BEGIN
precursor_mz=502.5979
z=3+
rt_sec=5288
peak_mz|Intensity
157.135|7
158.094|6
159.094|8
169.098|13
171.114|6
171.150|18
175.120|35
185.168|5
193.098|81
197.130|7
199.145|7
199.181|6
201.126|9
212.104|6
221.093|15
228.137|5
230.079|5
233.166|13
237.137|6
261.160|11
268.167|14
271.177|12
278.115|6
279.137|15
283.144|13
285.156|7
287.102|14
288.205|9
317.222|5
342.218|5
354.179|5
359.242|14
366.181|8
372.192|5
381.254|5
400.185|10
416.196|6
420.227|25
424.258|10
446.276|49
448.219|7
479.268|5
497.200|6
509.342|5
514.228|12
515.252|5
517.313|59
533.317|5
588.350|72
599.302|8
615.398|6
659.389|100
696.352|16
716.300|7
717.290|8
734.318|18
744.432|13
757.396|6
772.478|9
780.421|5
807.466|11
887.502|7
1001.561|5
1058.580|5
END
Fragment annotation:
158.094: y1-NH3
171.114: GL internal
175.120: y1
193.098: a2
221.093: b2
228.137: GGL internal
230.079: ND internal
271.177: y2-NH3
278.115: b3
285.156: LGN internal
287.102: GND internal
288.205: y2
342.218: y3-NH3
359.242: y3
400.185: LGND internal
420.227: a5
446.276: y4
448.219: b5
517.313: y5
588.350: y6
659.389: y7
716.300: b8-H2O
717.290: b8-NH3
734.318: b8
772.478: y8
887.502: y9
Peptide: GYGGLGNDIAAASALR (99%)
PTMs: none
Formula: C64H104N20O22
Theoretical neutral mass: 1504.7634 Da
Precursor mass error: +5.6 ppm
Cleavages seen: 12 of 15
Organism: Bombyx mori
Precursor neutral mass: 1504.772 Da
Stretches of unproven order: G1-Y2, G4-L5, G6-N7

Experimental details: Sample from Bombyx mori. Sample conditions: material: whole animal; time: egg, freshly laid (white); stage: egg. The protease here was trypsin. Instrument: Orbitrap Exploris 480, HCD.